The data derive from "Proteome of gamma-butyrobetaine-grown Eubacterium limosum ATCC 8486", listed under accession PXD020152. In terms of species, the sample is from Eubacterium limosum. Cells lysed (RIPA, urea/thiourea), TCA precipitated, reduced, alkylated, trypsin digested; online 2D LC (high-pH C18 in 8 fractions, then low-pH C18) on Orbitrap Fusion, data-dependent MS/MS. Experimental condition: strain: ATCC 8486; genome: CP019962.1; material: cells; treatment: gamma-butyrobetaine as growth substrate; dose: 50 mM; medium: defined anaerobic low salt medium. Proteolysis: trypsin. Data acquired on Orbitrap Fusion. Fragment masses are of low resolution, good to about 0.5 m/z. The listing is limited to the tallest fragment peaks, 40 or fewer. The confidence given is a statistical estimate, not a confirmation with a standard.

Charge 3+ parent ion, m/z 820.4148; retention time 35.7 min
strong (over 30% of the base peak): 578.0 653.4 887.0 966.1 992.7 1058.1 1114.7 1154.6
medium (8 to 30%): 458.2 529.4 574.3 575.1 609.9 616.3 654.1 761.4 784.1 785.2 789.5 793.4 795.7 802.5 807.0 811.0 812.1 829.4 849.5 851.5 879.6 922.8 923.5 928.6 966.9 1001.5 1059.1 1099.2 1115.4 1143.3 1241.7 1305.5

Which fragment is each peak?
y4: 458.2
y6: 616.3
y9: 829.4
y10: 928.6
y12: 1154.6
y12²⁺: 578.0
y13: 1241.7
b10²⁺: 574.3
b11²⁺: 609.9
b12: 1305.5
b12²⁺: 653.4
b16²⁺: 851.5
b17²⁺: 887.0
b18²⁺: 922.8
b19²⁺: 966.1
b21²⁺: 1058.1
b22²⁺: 1114.7
b23²⁺: 1143.3
b15-H2O²⁺: 807.0
b20-H2O²⁺: 992.7
y5 or y11²⁺: 529.4

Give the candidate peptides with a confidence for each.
M(ox)GHVDSEVYLASPEVAAASAILGR
Reliability: secure

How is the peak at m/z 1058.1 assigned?
The signal at m/z 1058.1 is annotated b21²⁺: the first 21 residues (MGHVDSEVYLASPEVAAASAI), charge 2+.

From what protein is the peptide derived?
3-isopropylmalate dehydratase large subunit (leuC, A0ABT5UQS7), residues 390 to 413; it is shared, with other genes numbering 1.

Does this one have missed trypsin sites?
Missed cleavages: none.

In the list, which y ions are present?
y4, y6, y9, y10, y12 and y13.